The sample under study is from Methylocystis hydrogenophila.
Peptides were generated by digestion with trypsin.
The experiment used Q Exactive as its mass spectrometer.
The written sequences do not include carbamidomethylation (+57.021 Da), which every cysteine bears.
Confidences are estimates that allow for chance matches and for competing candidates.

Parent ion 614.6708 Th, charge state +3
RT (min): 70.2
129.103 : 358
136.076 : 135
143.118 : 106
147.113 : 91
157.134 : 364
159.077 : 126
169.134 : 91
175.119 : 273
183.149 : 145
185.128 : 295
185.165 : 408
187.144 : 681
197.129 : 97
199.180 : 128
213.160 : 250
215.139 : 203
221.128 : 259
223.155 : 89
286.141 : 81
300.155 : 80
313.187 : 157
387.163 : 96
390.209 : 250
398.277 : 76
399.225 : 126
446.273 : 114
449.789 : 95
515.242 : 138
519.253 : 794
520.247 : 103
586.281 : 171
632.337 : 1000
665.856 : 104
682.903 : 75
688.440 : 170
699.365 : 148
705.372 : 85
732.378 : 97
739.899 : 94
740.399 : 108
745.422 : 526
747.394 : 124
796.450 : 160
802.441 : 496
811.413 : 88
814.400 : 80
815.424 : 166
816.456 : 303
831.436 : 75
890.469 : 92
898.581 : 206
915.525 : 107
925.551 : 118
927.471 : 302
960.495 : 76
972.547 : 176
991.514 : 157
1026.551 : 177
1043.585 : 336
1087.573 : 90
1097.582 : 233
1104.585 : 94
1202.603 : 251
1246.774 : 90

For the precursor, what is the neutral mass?
1840.991 Da [(m/z − 1.00728) × 3].

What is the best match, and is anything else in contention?
IVDGLKDGEVALLENTR (prob. 0.99)

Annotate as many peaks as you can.
175.119 y1 | 185.165 a2 | 213.160 b2 | 286.141 int DGL | 300.155 int EVA | 390.209 y3 | 519.253 y4 | 632.337 y5 | 745.422 y6 | 815.424 y15++ | 816.456 y7 | 915.525 y8 | 927.471 b9 | 1026.551 b10 | 1097.582 b11